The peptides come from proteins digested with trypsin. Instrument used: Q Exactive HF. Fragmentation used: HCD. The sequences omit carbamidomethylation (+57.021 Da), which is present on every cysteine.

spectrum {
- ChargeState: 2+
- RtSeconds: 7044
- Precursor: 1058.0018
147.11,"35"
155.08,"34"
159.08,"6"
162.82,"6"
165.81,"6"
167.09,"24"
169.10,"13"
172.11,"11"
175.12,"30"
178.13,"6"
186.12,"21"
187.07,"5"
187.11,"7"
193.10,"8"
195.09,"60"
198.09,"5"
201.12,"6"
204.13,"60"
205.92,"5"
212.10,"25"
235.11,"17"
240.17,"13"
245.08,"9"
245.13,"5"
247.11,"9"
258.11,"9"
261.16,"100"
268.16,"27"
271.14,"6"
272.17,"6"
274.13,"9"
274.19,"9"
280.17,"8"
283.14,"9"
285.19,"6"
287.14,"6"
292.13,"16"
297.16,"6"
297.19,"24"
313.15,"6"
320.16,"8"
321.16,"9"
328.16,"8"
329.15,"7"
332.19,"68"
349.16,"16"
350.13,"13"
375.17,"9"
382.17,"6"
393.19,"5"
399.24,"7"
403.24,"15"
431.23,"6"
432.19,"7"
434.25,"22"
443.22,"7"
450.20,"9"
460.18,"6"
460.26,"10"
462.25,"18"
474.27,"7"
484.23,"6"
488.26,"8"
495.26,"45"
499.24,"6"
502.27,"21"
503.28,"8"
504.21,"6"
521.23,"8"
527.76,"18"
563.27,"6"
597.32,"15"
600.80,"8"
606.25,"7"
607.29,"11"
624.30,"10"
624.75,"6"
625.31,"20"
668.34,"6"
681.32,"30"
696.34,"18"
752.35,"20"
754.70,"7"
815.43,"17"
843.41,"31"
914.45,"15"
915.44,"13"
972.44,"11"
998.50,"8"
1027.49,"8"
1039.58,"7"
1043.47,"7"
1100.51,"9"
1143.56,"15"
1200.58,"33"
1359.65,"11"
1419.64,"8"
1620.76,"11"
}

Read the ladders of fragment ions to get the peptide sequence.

The precursor sits at m/z 1058.0018 with charge 2+, so the neutral mass is 2113.989 Da.

y fragments, read from the C-terminus, starting with one water and one proton (19.018):
y1 147.11: +128.09 = K
y2 204.13: +57.02 = G
y3 261.16: +57.03 = G
y4 332.19: +71.03 = A
y5 495.26: +163.07 = Y
y6 624.30: +129.04 = E
y7 681.32: +57.02 = G
y8 752.35: +71.03 = A
y10 972.44: +220.09 = a gap that may be G + Y (this step gives no order)
y11 1043.47: +71.03 = A
y12 1100.51: +57.04 = G
Subtract the last y ion from the whole peptide (MH+): 1014.49 = unidentified residues

b ions: N-terminus first, starting mass one proton (1.007):
b2 195.09: +194.08 = a gap that may be G + H (this step gives no order)
b4 349.16: +154.07 = a gap that may be G + P (this step gives no order)
b5 462.25: +113.09 = L/I
b6 625.31: +163.06 = Y
b7 696.34: +71.03 = A
b8 843.41: +147.07 = F
b9 914.45: +71.04 = A
b 1143.56: +229.11 = a gap that may be Q + T (this step gives no order)
b 1200.58: +57.02 = G
b 1620.76: +420.18 = unidentified residues

From b 914.45, y 1100.51 and the neutral mass: 101.04 = T
From b 1200.58, y 752.35 and the neutral mass: 163.07 = Y

Together the steps give {194.08}{154.07}LYAFATGAGYAGEYAGGK, with each open stretch written as its mass. Leu and Ile weigh the same, so both are written L.

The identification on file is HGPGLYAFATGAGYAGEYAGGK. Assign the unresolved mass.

194.08 = HG (calculated 194.080)
154.07 = PG (calculated 154.074)
Its calculated mass is 2113.986 Da, and the precursor gives 2113.989.

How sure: high
Ion assignments: [(147.11, "y(1)"), (204.13, "y(2)"), (261.16, "y(3)"), (332.19, "y(4)"), (495.26, "y(5)"), (624.30, "y(6)"), (681.32, "y(7)"), (752.35, "y(8)"), (915.44, "y(9)"), (972.44, "y(10)"), (1043.47, "y(11)"), (1100.51, "y(12)"), (1419.64, "y(15)"), (195.09, "b(2)"), (349.16, "b(4)"), (462.25, "b(5)"), (625.31, "b(6)"), (696.34, "b(7)"), (843.41, "b(8)"), (914.45, "b(9)"), (1143.56, "b(12)"), (1200.58, "b(13)"), (600.80, "b(13)++"), (1620.76, "b(17)"), (186.12, "y(2)-H2O"), (187.11, "y(2)-NH3"), (274.13, "b(3)-H2O"), (607.29, "b(6)-H2O"), (527.76, "b(11)-H2O++"), (563.27, "b(12)-H2O++"), (167.09, "a(2)"), (434.25, "a(5)"), (597.32, "a(6)"), (155.08, "int(GP)"), (159.08, "int(TG)"), (187.07, "int(GE)"), (212.10, "int(GPG)"), (235.11, "int(YA)"), (258.11, "int(AGE)"), (268.16, "int(PGL)"), (287.14, "int(TGAG)"), (292.13, "int(AGY)"), (320.16, "int(FAT)"), (350.13, "int(GEY)"), (382.17, "int(YAF)"), (431.23, "int(PGLY)")]